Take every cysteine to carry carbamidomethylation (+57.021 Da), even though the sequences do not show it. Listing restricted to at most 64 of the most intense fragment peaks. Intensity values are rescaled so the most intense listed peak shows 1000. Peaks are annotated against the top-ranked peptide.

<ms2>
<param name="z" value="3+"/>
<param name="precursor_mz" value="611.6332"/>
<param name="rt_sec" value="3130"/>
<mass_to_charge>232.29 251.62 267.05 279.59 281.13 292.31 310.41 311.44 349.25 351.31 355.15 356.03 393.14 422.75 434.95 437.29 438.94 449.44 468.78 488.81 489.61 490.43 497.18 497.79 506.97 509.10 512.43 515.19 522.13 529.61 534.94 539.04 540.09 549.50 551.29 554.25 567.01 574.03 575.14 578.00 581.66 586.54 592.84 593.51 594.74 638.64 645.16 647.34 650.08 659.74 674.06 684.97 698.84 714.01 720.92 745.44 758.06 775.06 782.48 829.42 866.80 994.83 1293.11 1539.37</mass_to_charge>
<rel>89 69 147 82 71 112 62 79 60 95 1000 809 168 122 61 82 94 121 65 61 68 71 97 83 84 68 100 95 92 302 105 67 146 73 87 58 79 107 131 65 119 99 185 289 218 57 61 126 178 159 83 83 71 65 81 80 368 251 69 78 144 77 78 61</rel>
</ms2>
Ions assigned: 393.14 y3 | 497.18 b5-H2O | 515.19 b5 | 522.13 y4-H2O | 529.61 y8^2 | 540.09 y4 | 586.54 y9^2 | 645.16 b6-NH3 | 647.34 b11^2 | 659.74 y10^2 | 720.92 b12^2 | 758.06 y12^2 | 775.06 b7
Likeliest peptide: FGNPVFLFENQFAM(+15.99)R
Confidence: secure, 99%
Other contenders: nothing close
Mods: oxidation on M14; Theoretical neutral mass: 1831.8716 Da; Intensity explained: 24%; Bond coverage: 6 of 14; Protein's organism: Trichococcus patagoniensis; Precursor neutral mass: 1831.878 Da

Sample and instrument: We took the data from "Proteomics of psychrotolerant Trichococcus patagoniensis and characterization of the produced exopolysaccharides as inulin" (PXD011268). Material from Trichococcus patagoniensis was analysed. The sample: strain: DSM 18806T; material: cells; treatment: growth at 30 °C; extract: French press lysate, in-gel tryptic digest; fraction: gel slice a. The peptides result from digestion with trypsin. Spectra were acquired by CID fragmentation; the instrument was LTQ Orbitrap. Fragments were measured at unit resolution, so match them within 0.5 m/z.